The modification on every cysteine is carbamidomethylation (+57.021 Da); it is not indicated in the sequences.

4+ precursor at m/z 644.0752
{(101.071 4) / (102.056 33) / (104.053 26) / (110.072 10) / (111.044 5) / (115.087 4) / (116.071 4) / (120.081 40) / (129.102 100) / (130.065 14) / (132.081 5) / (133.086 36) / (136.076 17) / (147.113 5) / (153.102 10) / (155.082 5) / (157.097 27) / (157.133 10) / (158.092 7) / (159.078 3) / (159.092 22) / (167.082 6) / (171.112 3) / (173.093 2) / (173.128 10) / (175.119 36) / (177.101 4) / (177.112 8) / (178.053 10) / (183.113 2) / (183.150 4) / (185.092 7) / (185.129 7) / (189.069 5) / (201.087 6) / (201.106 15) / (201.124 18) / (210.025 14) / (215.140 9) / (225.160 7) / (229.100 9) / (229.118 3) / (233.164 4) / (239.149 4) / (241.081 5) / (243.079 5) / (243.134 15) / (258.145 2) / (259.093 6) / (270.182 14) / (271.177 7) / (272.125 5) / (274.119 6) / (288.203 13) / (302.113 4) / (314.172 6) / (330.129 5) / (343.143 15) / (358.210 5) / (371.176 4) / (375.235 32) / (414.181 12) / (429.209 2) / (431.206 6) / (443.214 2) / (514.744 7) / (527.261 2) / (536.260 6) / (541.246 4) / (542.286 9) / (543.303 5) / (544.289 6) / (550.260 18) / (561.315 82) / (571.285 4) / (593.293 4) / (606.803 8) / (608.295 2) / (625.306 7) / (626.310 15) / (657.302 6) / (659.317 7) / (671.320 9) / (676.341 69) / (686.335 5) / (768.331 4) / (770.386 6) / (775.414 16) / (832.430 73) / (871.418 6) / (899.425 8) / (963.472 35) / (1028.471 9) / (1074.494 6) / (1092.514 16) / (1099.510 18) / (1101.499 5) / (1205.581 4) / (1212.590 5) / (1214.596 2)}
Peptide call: GVIPMNAKDLEEALEMGVDWSLR
Chance of being right: 99%
Monoisotopic mass: 2572.2665 Da
Precursor mass error: +2.0 ppm
Protein's organism: Homo sapiens
Observed mass: 2572.272 Da
Order not fixed by the main ion series: G1-V2, P4-L14
Annotation: Imm-E 102.056, Imm-M 104.053, a2 129.102, b2 157.097, int(AL-CO) 157.133, y1-NH3 158.092, Imm-W 159.092, int(EA-CO) 173.093, int(SL-CO) 173.128, y1 175.119, int(SL-H2O) 183.113, int(AL) 185.129, int(MG) 189.069, int(EA) 201.087, int(PM-CO) 201.106, int(SL) 201.124, int(LE-CO) 215.140, int(PM) 229.100, int(DL) 229.118, int(EE-H2O) 241.081, int(LE) 243.134, int(EE) 259.093, b3 270.182, y2-NH3 271.177, int(GVD) 272.125, int(WS) 274.119, y2 288.203, int(DW) 302.113, int(EAL) 314.172, int(EEA) 330.129, int(PMN) 343.143, y3-NH3 358.210, y3 375.235, int(PMNA) 414.181, int(NAKD) 429.209, int(LEEA) 443.214, y4-H2O 543.303, y4-NH3 544.289, y4 561.315, int(PMNAKD) 657.302, y5-NH3 659.317, y5 676.341, y6 775.414, y7 832.430, y8 963.472, y9-H2O 1074.494, y9 1092.514

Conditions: The sample derives from Homo sapiens. The sample: material: peripheral blood mononuclear cells; treatment: untreated control; extract: nuclear proteins; method: Q Exactive LC-MS/MS. The proteins underwent trypsin digestion. Note that fragmentation was by HCD.